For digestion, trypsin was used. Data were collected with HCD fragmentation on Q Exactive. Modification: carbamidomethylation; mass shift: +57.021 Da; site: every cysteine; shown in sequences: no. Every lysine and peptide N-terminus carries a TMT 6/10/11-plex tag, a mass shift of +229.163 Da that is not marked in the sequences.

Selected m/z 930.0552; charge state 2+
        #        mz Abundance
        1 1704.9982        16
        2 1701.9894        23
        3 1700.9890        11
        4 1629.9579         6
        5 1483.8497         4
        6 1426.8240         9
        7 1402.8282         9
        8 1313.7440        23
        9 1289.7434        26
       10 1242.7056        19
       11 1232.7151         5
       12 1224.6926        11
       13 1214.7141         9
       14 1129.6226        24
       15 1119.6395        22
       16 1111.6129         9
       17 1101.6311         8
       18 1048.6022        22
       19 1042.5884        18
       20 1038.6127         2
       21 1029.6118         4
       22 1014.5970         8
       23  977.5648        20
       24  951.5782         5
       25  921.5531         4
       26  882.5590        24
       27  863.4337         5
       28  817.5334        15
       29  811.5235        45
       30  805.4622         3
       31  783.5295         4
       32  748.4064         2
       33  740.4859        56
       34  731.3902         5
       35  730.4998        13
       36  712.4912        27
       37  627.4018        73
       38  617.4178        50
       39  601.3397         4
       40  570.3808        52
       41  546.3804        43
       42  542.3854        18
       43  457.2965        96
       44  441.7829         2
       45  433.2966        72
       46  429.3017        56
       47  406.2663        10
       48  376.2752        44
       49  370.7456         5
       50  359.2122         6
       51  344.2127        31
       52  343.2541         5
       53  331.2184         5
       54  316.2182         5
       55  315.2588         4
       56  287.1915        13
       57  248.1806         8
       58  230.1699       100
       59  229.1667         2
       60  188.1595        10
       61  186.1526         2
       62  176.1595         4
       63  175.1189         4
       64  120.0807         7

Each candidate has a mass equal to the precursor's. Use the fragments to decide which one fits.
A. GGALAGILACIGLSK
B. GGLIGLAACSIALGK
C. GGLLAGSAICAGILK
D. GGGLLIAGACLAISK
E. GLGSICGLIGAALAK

Chosen: B (GGLIGLAACSIALGK).

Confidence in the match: strong
Peak assignments: 230.1699 [whole tag]; 287.1915 [b1]; 316.2182 [a2]; 344.2127 [b2]; 376.2752 [y1]; 429.3017 [a3]; 433.2966 [y2]; 457.2965 [b3]; 542.3854 [a4]; 546.3804 [y3]; 570.3808 [b4]; 617.4178 [y4]; 627.4018 [b5]; 712.4912 [a6]; 730.4998 [y5]; 740.4859 [b6]; 783.5295 [a7]; 811.5235 [b7]; 817.5334 [y6]; 882.5590 [b8]; 921.5531 [parent-NH3^2]; 977.5648 [y7]; 1014.5970 [a9]; 1042.5884 [b9]; 1048.6022 [y8]; 1101.6311 [y9-H2O]; 1111.6129 [b10-H2O]; 1119.6395 [y9]; 1129.6226 [b10]; 1214.7141 [y10-H2O]; 1224.6926 [b11-H2O]; 1232.7151 [y10]; 1242.7056 [b11]; 1289.7434 [y11]; 1313.7440 [b12]; 1402.8282 [y12]; 1426.8240 [b13]; 1483.8497 [b14]